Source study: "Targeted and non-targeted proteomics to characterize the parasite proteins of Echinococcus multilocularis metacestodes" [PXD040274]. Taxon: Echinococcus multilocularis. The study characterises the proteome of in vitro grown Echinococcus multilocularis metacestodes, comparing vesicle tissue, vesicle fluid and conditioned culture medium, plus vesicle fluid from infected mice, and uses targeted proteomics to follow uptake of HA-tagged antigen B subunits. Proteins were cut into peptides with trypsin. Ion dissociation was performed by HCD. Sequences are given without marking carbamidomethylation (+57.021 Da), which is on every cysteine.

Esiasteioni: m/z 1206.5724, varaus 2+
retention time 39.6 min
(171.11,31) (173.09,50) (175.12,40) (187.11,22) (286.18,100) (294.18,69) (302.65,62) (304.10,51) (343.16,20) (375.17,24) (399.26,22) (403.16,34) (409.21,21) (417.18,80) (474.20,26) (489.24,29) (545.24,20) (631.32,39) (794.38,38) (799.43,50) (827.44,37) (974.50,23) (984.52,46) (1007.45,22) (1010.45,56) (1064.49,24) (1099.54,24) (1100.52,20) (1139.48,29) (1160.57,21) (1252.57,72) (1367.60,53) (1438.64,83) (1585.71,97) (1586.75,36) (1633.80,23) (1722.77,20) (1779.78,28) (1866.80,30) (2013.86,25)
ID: TALLFSGHFADLESEYAAGQER
Certainty: almost certain, 99%
PTMs: none
Molecular formula: C107H158N28O36
Calculated mass: 2411.1394 Da
Intensity explained: 57%
Bond coverage: 16 of 21
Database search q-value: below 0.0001
Order not shown by the fragments: T1-A2, S14-E15, G19-E21
Identified fragments: b2 at 173.09, y1 at 175.12, b3 at 286.18, b4 at 399.26, y4 at 489.24, y6 at 631.32, y7 at 794.38, b8 at 827.44, b9 at 974.50, y18^2 at 1007.45, y9 at 1010.45, y10 at 1139.48, b11 at 1160.57, y11 at 1252.57, y12 at 1367.60, y13 at 1438.64, y14 at 1585.71, y15 at 1722.77, y16 at 1779.78, y17 at 1866.80, y18 at 2013.86